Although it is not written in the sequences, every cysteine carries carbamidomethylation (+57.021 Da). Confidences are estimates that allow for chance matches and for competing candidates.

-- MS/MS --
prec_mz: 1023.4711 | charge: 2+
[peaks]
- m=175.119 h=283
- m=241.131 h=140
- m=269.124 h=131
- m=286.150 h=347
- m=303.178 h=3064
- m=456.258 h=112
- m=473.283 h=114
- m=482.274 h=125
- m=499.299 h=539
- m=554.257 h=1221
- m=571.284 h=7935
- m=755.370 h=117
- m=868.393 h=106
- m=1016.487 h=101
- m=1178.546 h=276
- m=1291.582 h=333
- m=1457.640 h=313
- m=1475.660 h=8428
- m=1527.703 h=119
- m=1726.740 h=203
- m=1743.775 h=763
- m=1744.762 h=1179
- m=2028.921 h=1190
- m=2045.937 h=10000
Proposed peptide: REGIDPSPYYWYTDQR (very high, 99%)
Formula: C93H128N24O29; Theoretical neutral mass: 2044.9279 Da; Intensity explained: 91%; Cleavages seen: 8 of 15; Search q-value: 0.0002; Precursor neutral mass: 2044.928 Da
Explained peaks: 175.119 y1, 269.124 b2-NH3, 286.150 b2, 303.178 y2, 456.258 b4, 554.257 b5-NH3, 571.284 b5, 755.370 b7, 868.393 y6, 1178.546 b10, 1291.582 y9, 1457.640 y11-H2O, 1475.660 y11, 1527.703 b12, 1726.740 b14-NH3, 1743.775 b14, 2045.937 parent

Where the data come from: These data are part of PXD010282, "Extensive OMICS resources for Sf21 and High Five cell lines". Species listed for the study: Spodoptera frugiperda and Trichoplusia ni. Sample conditions: strain: High Five; material: cells; extract: tryptic peptides, high pH reversed-phase prefractionated; method: MaxQuant Andromeda peak list, HCD FTMS. The proteins had been digested by trypsin. Where isotope peaks gave a fragment's charge, it was converted to its singly charged m/z.